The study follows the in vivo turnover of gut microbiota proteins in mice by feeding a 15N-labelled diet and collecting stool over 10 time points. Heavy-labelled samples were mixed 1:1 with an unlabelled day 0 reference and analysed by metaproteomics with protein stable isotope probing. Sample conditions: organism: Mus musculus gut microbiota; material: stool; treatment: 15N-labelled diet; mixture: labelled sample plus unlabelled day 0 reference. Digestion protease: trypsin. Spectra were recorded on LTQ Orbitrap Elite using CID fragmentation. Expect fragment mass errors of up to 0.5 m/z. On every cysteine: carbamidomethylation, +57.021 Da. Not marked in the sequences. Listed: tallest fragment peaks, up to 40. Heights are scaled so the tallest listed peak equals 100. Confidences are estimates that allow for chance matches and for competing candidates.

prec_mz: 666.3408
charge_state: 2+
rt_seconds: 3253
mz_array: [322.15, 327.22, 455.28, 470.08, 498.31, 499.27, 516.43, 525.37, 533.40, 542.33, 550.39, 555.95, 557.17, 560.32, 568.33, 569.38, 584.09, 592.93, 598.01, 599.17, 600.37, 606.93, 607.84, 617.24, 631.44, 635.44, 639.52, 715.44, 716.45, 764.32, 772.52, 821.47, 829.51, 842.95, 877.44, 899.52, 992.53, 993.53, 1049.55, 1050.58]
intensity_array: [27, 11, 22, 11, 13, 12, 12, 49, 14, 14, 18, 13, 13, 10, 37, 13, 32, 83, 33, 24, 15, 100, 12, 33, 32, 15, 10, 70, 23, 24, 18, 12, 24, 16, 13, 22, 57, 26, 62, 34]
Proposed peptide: RAVQLFGGYGYT
Match probability: 0.99
Chemical formula: C62H90N16O17 | Calculated mass: 1330.6670 Da | Error: +0.0 ppm | Explained intensity: 62% | Termini: one end was not made by the enzyme | Residues the ladder does not order: R1-V3
Annotated peaks:
  560.32 y5
  617.24 y6
  764.32 y7
  877.44 y8
  327.22 b3
  455.28 b4
  568.33 b5
  715.44 b6
  772.52 b7
  829.51 b8
  992.53 b9
  1049.55 b10
  525.37 b10^2
  606.93 b11^2
  322.15 y3-H2O
  550.39 b5-H2O
  569.38 b5 13C
  716.45 b6 13C
  993.53 b9 13C
  1050.58 b10 13C